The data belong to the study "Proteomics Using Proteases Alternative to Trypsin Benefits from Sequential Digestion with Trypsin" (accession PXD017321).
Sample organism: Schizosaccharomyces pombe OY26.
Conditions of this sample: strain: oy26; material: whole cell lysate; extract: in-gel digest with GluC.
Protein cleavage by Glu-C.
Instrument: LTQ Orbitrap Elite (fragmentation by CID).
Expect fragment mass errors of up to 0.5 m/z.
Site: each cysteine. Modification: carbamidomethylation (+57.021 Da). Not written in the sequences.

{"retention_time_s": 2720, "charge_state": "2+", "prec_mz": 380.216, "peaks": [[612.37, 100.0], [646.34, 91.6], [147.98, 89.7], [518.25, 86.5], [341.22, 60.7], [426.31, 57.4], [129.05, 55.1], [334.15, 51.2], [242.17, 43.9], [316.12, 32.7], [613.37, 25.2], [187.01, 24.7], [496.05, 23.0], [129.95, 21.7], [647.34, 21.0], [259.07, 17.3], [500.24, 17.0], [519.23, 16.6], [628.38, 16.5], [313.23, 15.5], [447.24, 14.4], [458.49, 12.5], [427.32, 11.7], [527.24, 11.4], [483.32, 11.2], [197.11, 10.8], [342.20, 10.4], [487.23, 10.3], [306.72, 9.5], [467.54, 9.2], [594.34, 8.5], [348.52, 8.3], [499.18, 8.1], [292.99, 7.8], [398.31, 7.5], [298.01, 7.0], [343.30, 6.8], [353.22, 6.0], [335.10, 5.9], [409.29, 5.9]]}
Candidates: {"IKALGEE": "99%"}
Modifications: none; Elemental formula: C33H58N8O12; Theoretical neutral mass: 758.4174 Da; Intensity explained: 71%; Source protein: Adenosine 5'-monophosphoramidase hnt1 (hnt1, O94586); Protein positions: 121-127; Protein's organism: Schizosaccharomyces pombe; Order not fixed by the main ion series: none
Explained peaks:
y(1) 147.98
b(2) 242.17
y(2)-H2O 259.07
b(6)++ 306.72
b(3) 313.23
y(3)-H2O 316.12
y(3) 334.15
a(4) 398.31
b(4)-NH3 409.29
b(4) 426.31
b(4) isotope 427.32
y(4) 447.24
b(5) 483.32
y(5)-H2O 500.24
y(5) 518.25
y(5) isotope 519.23
b(6)-H2O 594.34
b(6) 612.37
b(6) isotope 613.37
y(6)-H2O 628.38
y(6) 646.34
y(6) isotope 647.34